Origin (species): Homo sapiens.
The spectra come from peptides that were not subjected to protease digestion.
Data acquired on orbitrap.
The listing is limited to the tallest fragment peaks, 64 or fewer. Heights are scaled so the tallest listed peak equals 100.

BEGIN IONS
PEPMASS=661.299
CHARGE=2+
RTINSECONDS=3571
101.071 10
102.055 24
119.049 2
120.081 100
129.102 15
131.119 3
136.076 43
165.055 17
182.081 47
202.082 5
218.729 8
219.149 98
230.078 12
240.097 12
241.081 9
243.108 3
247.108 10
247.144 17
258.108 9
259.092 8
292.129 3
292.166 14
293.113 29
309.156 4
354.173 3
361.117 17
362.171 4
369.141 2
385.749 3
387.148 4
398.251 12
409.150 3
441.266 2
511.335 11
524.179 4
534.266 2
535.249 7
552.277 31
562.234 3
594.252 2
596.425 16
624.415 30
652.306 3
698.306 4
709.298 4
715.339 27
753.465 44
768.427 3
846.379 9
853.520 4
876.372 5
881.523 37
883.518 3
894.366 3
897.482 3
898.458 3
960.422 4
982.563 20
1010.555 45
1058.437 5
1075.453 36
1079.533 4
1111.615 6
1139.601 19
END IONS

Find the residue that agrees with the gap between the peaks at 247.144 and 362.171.
Here the gap is 115.027, a match for aspartate (D) with its residue mass of 115.027.

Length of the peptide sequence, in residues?
11 residues.

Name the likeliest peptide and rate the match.
1) FVDNMYKGGQY 0.99

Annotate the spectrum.
182.081  y1
552.277  y5
715.339  y6
846.379  y7
960.422  y8
1075.453  y9
247.144  b2
362.171  b3
292.129  y2-H2O
293.113  y2-NH3
535.249  y5-NH3
219.149  a2
202.082  DN-CO internal
230.078  DN internal
243.108  GGQ internal
292.166  YK internal
361.117  DNM internal
524.179  DNMY internal
101.071  imm. Q
120.081  imm. F
136.076  imm. Y
Apparently also in the isolation window: IQRLIEQEEY (2+), giving b3 398.251, b4 511.335, b5 624.415, b6 753.465, b7 881.523, b8 1010.555, y8 1079.533, b9 1139.601